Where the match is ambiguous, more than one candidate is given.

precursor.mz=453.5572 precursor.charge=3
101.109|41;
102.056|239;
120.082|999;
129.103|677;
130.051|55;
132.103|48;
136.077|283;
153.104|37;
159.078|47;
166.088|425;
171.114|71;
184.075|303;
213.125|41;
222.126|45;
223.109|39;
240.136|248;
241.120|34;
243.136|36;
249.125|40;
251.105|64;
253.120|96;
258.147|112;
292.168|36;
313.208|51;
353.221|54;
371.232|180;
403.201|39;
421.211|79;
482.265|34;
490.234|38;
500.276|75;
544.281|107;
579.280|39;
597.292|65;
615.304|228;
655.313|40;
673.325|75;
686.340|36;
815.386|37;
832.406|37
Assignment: KEIEDAEKYSF
Match confidence: confident, 99%
Calculated monoisotopic mass: 1357.6402 Da | Bond coverage: 8 of 10 | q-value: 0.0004 | Protein match: S-adenosylhomocysteine hydrolase-like protein 1 (AHCYL1, O43865) | Order not shown by the fragments: K1-E2, K8-Y9
Fragment assignments: y1 = 166.088; y2 = 253.120; y4 = 544.281; y5 = 673.325; b2 = 258.147; b3 = 371.232; b4 = 500.276; b5 = 615.304; b6 = 686.340; b7 = 815.386; b10(2+) = 597.292; y5-H2O = 655.313; b2-H2O = 240.136; b2-NH3 = 241.120; b3-H2O = 353.221; b4-H2O = 482.265; a1 = 101.109; int(YS-CO) = 223.109; int(EI) = 243.136; int(YS) = 251.105; int(KY) = 292.168; int(EKY-H2O) = 403.201; int(EKY) = 421.211; imm E = 102.056; imm F = 120.082; imm Y = 136.077

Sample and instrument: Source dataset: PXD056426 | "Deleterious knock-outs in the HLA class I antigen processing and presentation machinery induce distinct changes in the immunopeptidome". This one is from Homo sapiens. Recorded for this sample: strain: HAP1; material: cultured cells; extract: HLA class I immunopeptides (W6/32 immunoprecipitation). Protease: none. How were the spectra acquired? On Q Exactive HF, using HCD.